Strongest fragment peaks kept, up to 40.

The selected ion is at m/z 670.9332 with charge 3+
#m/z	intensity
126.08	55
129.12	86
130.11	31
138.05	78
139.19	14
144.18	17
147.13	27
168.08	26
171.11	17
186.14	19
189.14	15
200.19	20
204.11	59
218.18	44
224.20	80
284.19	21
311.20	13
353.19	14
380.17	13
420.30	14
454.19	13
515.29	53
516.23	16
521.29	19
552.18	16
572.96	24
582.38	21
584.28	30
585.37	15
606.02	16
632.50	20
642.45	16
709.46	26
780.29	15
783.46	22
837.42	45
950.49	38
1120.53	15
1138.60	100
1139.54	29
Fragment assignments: -
Top candidate: unidentified

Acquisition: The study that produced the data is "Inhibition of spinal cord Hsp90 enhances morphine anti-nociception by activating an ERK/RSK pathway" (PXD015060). The origin of the sample is Mus musculus. Experimental condition: material: spinal cord lysate; extract: SDS-PAGE gel slice, in-gel trypsin digest. Measured on Orbitrap Fusion Lumos. The fragment scans are low resolution (about ±0.5 m/z).